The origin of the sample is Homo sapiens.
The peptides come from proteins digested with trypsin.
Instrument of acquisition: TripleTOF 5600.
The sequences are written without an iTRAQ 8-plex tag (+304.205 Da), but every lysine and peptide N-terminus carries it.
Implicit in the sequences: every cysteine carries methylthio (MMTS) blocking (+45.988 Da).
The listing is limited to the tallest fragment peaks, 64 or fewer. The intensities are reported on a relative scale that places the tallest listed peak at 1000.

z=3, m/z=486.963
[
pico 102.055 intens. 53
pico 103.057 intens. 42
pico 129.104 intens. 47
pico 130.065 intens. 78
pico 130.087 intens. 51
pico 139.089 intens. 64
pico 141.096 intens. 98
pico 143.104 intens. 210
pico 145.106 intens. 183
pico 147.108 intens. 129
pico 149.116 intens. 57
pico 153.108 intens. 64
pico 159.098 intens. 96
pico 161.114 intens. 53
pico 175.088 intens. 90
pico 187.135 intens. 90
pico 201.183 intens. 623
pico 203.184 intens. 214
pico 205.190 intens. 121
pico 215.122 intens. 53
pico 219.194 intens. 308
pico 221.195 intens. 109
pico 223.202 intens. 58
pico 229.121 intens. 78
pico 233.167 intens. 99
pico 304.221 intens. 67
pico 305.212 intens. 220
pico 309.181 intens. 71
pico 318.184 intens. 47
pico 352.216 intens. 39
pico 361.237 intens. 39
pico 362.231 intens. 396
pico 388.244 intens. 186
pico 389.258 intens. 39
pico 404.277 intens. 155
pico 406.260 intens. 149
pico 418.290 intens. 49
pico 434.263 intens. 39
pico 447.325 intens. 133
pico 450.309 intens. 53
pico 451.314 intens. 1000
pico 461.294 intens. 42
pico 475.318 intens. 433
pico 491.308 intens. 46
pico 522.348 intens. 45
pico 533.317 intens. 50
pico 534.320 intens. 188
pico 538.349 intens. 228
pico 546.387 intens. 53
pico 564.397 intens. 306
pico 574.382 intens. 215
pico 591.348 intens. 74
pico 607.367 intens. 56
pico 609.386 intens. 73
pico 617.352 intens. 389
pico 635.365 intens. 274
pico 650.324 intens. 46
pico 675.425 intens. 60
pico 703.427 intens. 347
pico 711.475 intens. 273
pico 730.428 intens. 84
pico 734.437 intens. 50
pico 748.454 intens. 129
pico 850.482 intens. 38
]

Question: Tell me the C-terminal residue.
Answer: Residue: lysine (K).

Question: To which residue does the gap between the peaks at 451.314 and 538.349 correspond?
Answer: The gap comes to 87.035. The residue that fits is serine (S), residue mass 87.032.

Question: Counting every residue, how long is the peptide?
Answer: Peptide length = 8 residues.

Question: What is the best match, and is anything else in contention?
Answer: GIVEFASK
Probability correct: 0.90
Runners-up: IDLGFGTK, probability 0.05
Another sequence also explains some of the peaks.

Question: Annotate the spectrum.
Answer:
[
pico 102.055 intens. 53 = Imm-E
pico 103.057 intens. 42 = ?
pico 129.104 intens. 47 = ?
pico 130.065 intens. 78 = ?
pico 130.087 intens. 51 = ?
pico 139.089 intens. 64 = ?
pico 141.096 intens. 98 = ?
pico 143.104 intens. 210 = ?
pico 145.106 intens. 183 = ?
pico 147.108 intens. 129 = ?
pico 149.116 intens. 57 = ?
pico 153.108 intens. 64 = ?
pico 159.098 intens. 96 = ?
pico 161.114 intens. 53 = ?
pico 175.088 intens. 90 = ?
pico 187.135 intens. 90 = ?
pico 201.183 intens. 623 = ?
pico 203.184 intens. 214 = ?
pico 205.190 intens. 121 = ?
pico 215.122 intens. 53 = ?
pico 219.194 intens. 308 = ?
pico 221.195 intens. 109 = ?
pico 223.202 intens. 58 = ?
pico 229.121 intens. 78 = ?
pico 233.167 intens. 99 = ?
pico 304.221 intens. 67 = ?
pico 305.212 intens. 220 = cleaved tag
pico 309.181 intens. 71 = ?
pico 318.184 intens. 47 = ?
pico 352.216 intens. 39 = ?
pico 361.237 intens. 39 = ?
pico 362.231 intens. 396 = b1
pico 388.244 intens. 186 = ?
pico 389.258 intens. 39 = ?
pico 404.277 intens. 155 = ?
pico 406.260 intens. 149 = ?
pico 418.290 intens. 49 = ?
pico 434.263 intens. 39 = ?
pico 447.325 intens. 133 = a2
pico 450.309 intens. 53 = ?
pico 451.314 intens. 1000 = y1
pico 461.294 intens. 42 = ?
pico 475.318 intens. 433 = b2
pico 491.308 intens. 46 = ?
pico 522.348 intens. 45 = ?
pico 533.317 intens. 50 = ?
pico 534.320 intens. 188 = ?
pico 538.349 intens. 228 = y2
pico 546.387 intens. 53 = a3
pico 564.397 intens. 306 = ?
pico 574.382 intens. 215 = b3
pico 591.348 intens. 74 = ?
pico 607.367 intens. 56 = ?
pico 609.386 intens. 73 = y3
pico 617.352 intens. 389 = ?
pico 635.365 intens. 274 = ?
pico 650.324 intens. 46 = ?
pico 675.425 intens. 60 = ?
pico 703.427 intens. 347 = b4
pico 711.475 intens. 273 = ?
pico 730.428 intens. 84 = ?
pico 734.437 intens. 50 = ?
pico 748.454 intens. 129 = ?
pico 850.482 intens. 38 = b5
]